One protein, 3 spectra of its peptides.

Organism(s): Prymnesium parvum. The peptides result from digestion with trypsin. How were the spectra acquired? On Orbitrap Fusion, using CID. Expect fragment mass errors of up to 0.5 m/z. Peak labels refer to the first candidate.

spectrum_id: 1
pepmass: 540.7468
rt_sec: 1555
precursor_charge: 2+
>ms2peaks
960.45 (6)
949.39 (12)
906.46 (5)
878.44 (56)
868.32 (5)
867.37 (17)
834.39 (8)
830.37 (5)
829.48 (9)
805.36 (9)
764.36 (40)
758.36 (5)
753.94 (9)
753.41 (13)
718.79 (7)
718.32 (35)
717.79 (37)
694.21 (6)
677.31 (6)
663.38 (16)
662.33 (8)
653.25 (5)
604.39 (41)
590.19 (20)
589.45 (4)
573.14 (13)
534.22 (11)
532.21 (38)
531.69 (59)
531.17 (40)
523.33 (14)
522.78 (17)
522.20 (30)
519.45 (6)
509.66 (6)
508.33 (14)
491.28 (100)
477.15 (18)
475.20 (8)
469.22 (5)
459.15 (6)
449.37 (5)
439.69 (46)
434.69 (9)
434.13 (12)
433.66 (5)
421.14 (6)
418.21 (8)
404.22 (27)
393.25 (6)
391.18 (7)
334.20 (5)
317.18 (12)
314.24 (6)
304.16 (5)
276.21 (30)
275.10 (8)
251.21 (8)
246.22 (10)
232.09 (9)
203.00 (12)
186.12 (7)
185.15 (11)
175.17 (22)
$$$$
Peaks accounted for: 175.17 -> y1 +R | 276.21 -> y2 +T | 404.22 -> y3 +Q | 491.28 -> y4 +S | 246.22 -> y4²⁺ | 604.39 -> y5 +L | 764.36 -> y6 +C(+57.02) | 878.44 -> y7 +N | 439.69 -> y7²⁺ | 949.39 -> y8 +A | 475.20 -> y8²⁺ | 203.00 -> b2 +MA | 317.18 -> b3 +N | 477.15 -> b4 +C(+57.02) | 590.19 -> b5 +L | 677.31 -> b6 +S | 805.36 -> b7 +Q | 906.46 -> b8 +T | 185.15 -> b2-H2O | 459.15 -> b4-H2O | 573.14 -> b5-NH3 | 531.69 -> precursor-H2O²⁺
Ranked matches: {"MANC(+57.02)LSQTR": 0.99}

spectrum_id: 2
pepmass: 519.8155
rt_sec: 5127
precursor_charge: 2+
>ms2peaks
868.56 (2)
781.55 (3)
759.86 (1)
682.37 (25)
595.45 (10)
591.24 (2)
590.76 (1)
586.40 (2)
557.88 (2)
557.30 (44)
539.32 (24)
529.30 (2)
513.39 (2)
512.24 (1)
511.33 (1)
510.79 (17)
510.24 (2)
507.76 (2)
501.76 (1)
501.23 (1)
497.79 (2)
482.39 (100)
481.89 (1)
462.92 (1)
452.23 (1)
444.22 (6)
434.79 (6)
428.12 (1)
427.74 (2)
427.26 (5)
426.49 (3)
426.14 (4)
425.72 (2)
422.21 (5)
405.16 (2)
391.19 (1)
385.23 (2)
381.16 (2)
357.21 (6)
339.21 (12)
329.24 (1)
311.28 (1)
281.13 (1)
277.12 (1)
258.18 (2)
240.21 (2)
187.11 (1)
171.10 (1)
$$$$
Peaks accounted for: 482.39 -> y4 | 595.45 -> y5 +L | 682.37 -> y6 +S | 781.55 -> y7 +V | 868.56 -> y8 +S | 434.79 -> y8²⁺ | 258.18 -> b3 +GLS | 357.21 -> b4 +V | 444.22 -> b5 +S | 557.30 -> b6 +L | 240.21 -> b3-H2O | 339.21 -> b4-H2O | 427.26 -> b5-NH3 | 539.32 -> b6-H2O | 529.30 -> a6 | 510.79 -> precursor-H2O²⁺
Ranked matches: {"GLSVSLPPLR": 0.99}

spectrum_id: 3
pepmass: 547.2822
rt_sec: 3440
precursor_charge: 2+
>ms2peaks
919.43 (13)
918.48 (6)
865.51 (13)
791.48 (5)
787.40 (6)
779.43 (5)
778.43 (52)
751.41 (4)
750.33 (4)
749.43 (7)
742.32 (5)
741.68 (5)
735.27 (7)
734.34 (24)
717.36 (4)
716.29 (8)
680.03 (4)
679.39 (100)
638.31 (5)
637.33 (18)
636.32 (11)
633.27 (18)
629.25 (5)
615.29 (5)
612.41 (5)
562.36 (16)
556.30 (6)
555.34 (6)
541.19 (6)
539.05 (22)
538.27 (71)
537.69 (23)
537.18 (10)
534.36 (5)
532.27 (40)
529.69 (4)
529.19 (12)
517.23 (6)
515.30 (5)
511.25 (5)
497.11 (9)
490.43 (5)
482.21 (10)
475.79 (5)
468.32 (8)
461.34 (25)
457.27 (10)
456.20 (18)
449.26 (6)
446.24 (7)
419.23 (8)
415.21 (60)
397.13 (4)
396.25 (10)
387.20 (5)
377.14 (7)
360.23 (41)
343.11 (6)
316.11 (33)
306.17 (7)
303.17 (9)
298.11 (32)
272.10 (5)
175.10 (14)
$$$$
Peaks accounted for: 303.17 -> y2 +QR | 360.23 -> y3 +G | 461.34 -> y4 +T | 532.27 -> y5 +A | 679.39 -> y6 +F | 778.43 -> y7 +V | 446.24 -> y8²⁺ +I | 316.11 -> b3 +DSI | 415.21 -> b4 +V | 562.36 -> b5 +F | 633.27 -> b6 +A | 734.34 -> b7 +T | 791.48 -> b8 +G | 919.43 -> b9 +Q | 343.11 -> y3-NH3 | 515.30 -> y5-NH3 | 298.11 -> b3-H2O | 615.29 -> b6-H2O | 716.29 -> b7-H2O | 387.20 -> a4 | 175.10 -> y1 or a2 | 538.27 -> precursor-H2O²⁺ | 717.36 -> b7-H2O isotope | 735.27 -> b7 isotope | 779.43 -> y7 isotope
Ranked matches: {"DSIVFATGQR": 0.99}

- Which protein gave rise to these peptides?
  Uncharacterized protein (AB1Y20_016408, A0AB34IF34).

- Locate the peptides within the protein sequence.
  DSIVFATGQR (432-441), GLSVSLPPLR (704-713), MANCLSQTR (963-971).

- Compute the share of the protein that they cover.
  covered=29; length=1120 residues; coverage=3%